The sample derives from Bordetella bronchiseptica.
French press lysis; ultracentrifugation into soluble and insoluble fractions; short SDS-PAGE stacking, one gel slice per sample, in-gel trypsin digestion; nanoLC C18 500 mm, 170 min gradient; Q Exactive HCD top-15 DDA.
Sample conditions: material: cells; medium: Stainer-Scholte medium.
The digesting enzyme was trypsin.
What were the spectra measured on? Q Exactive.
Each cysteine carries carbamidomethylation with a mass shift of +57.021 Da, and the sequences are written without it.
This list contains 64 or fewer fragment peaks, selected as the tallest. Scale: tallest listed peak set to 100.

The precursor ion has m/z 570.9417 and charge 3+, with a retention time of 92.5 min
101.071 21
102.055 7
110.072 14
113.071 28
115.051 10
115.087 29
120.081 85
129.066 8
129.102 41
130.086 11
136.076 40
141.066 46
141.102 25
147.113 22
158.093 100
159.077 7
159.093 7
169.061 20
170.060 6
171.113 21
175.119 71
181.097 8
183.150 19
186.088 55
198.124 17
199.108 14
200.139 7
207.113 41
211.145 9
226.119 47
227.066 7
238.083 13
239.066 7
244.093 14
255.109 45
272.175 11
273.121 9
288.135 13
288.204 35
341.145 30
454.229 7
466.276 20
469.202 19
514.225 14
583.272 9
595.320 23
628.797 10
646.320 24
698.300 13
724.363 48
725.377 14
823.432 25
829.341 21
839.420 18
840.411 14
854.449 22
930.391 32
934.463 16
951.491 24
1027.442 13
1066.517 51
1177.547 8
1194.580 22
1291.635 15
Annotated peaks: imm(Q) at 101.071; imm(E) at 102.055; imm(F) at 120.081; imm(Y) at 136.076; internal AS-H2O at 141.066; a(2) at 158.093; internal AS at 159.077; b(2)-NH3 at 169.061; y(1) at 175.119; b(2) at 186.088; internal PQ-CO at 198.124; internal PQ at 226.119; internal QD at 244.093; b(3)-H2O at 255.109; b(3) at 273.121; internal PQD at 341.145; y(3) at 466.276; internal PQDQ at 469.202; y(4) at 595.320; y(10)(2+) at 646.320; y(5) at 724.363; y(6) at 823.432; y(7)-NH3 at 934.463; y(7) at 951.491; y(8) at 1066.517; y(9)-NH3 at 1177.547; y(9) at 1194.580; y(10) at 1291.635
Best match: NASFPQDQVEEYKR
Posterior probability: 99%
Modifications: none
Calculated monoisotopic mass: 1709.8009 Da
Explained intensity: 61%
Bond coverage: 11 of 13
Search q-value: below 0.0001
Neutral mass: 1709.803 Da
Order not shown by the fragments: N1-A2, Y12-K13